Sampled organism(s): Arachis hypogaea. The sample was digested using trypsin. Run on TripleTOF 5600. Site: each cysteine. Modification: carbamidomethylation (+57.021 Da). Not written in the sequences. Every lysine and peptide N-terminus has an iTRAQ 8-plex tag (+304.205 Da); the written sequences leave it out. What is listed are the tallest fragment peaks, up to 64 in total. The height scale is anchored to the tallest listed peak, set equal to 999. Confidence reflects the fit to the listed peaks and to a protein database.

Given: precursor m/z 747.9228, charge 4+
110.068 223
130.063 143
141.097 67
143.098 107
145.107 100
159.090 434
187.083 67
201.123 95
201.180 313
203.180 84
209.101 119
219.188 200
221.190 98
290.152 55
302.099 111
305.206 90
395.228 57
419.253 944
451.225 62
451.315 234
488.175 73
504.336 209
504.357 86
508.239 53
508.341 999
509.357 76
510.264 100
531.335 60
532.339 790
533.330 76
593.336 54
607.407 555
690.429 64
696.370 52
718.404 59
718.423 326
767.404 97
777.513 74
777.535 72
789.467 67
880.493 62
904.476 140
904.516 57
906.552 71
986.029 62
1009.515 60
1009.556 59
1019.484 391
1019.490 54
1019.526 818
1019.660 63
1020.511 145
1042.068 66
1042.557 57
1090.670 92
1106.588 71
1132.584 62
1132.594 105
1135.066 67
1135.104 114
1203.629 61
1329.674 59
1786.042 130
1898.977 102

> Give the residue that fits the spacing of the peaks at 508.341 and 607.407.
The match is valine (V): gap 99.066, residue mass 99.068.

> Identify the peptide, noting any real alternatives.
NIWAN[+0.9840]DLAGSLSTLHALEGIVGK
Confidence in the match: confident

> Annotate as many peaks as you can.
508.341 [y2] | 419.253 [b1] | 1019.526 [b6] | 532.339 [b2] | 607.407 [y3] | 159.090 [imm(W)] | 718.423 [b3] | 451.315 [y1] | 110.068 [imm(H)] | 504.336 [a2] | 904.476 [b5] | 1786.042 [y15] | 209.101 [int HA] | 1135.104 [b19²⁺] | 302.099 [int AN[+0.9840]D] | 1132.594 [b7] | 1898.977 [b15] | 201.123 [int SL] | 1090.670 [y8] | 777.513 [y5] | 488.175 [int WAN[+0.9840]D] | 1106.588 [b18²⁺] | 906.552 [y6] | 789.467 [b4] | 1042.068 [b17²⁺] | 690.429 [a3] | 1019.660 [y7] | 1203.629 [b8] | 1329.674 [b10-H2O]

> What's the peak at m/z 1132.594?
The ion b7 gives the peak at m/z 1132.594; it corresponds to the first 7 residues (NIWANDL), charge 1+.

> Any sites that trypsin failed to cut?
It has none.